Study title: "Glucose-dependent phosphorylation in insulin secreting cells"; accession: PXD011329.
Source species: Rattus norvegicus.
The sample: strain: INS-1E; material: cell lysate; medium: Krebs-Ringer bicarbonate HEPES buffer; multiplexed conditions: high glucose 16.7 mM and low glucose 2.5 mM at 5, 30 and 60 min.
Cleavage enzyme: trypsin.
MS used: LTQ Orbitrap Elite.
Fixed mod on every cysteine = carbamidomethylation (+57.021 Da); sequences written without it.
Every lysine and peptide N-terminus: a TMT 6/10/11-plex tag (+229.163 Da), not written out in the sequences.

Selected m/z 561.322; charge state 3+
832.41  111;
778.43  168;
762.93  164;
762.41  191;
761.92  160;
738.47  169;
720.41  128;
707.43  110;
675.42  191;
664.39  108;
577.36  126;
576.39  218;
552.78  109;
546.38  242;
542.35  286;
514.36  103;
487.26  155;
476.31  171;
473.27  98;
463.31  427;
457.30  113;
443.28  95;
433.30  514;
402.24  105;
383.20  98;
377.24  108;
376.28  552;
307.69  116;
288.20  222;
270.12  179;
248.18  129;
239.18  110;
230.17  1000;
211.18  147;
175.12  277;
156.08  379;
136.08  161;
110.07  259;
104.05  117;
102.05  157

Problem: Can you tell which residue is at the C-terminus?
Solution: That is lysine (K).

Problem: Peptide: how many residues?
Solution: Its length is 11 residues.

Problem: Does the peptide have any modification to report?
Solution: No modification to report.

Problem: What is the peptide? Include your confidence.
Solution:
* FVTSNTQELGK [99%]

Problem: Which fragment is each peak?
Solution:
whole tag 230.17
y1 376.28
y2 433.30
y3 546.38
y4 675.42
b2 476.31
b5 778.43
imm E 102.05
b3 577.36
b1 377.24
b4 664.39
y5(2+) 402.24

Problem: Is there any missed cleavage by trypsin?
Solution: No missed sites.

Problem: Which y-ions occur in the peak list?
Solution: y1, y2, y3, y4 and y5.